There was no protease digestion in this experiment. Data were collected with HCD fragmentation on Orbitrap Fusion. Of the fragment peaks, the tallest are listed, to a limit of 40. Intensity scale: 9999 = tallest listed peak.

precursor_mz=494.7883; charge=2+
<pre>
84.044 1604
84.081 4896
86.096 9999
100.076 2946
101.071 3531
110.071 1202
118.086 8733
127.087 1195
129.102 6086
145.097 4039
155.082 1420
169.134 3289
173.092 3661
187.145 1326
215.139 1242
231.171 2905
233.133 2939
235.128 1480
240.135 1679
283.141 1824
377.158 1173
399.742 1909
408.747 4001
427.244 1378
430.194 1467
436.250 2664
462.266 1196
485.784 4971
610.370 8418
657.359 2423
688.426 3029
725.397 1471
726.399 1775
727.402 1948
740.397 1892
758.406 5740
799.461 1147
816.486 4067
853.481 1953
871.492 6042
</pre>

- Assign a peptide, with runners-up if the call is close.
    ATQEKVTLV (99%)

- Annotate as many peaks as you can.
  118.086 [y1]; 231.171 [y2]; 688.426 [y6]; 816.486 [y7]; 408.747 [y7++]; 173.092 [b2]; 430.194 [b4]; 657.359 [b6]; 758.406 [b7]; 871.492 [b8]; 436.250 [b8++]; 100.076 [y1-H2O]; 799.461 [y7-NH3]; 399.742 [y7-H2O++]; 155.082 [b2-H2O]; 283.141 [b3-H2O]; 740.397 [b7-H2O]; 853.481 [b8-H2O]; 427.244 [b8-H2O++]; 145.097 [a2]; 485.784 [prec-H2O++]; 187.145 [int(TL-CO)]; 215.139 [int(TL)]; 84.044 [imm. E-H2O]; 84.081 [imm. K-NH3]; 86.096 [imm. L/I]; 101.071 [imm. Q]